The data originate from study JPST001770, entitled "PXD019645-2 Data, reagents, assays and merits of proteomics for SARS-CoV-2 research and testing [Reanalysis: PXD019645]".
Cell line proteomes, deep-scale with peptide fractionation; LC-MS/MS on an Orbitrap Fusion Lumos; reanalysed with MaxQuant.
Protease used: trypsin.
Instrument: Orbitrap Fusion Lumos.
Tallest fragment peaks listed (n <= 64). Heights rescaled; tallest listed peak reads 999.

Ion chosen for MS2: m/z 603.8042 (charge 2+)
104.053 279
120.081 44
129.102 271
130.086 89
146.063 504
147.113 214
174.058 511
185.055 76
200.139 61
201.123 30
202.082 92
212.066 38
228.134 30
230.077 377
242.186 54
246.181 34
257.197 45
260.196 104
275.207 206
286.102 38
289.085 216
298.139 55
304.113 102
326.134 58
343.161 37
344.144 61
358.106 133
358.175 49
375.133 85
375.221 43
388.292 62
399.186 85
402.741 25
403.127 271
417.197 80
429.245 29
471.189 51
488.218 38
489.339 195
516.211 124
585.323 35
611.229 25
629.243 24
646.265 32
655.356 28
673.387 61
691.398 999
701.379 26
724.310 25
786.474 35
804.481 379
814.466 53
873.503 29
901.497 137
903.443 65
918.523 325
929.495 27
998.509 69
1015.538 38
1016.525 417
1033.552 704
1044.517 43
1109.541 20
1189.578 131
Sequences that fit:
#1 (ac)-MDNLSDTLKK - 99%
Mods: acetylation on the N-terminus; Elemental formula: C50H87N13O19S; Matched intensity: 83%; Neutral mass: 1205.594 Da
Annotation:
147.113  y1
275.207  y2
388.292  y3
489.339  y4
691.398  y6
804.481  y7
402.741  y7^2
918.523  y8
1033.552  y9
174.058  b1
289.085  b2
403.127  b3
516.211  b4
129.102  y1-18
130.086  y1-17
257.197  y2-18
673.387  y6-18
786.474  y7-18
901.497  y8-17
1015.538  y9-18
1016.525  y9-17
146.063  a1
375.133  a3
488.218  a4
200.139  int. NL-28
201.123  int. LS
202.082  int. DN-28
228.134  int. NL
230.077  int. DN
242.186  int. LK
286.102  int. SDT-18
304.113  int. SDT
343.161  int. DNL
417.197  int. LSDT
104.053  imm M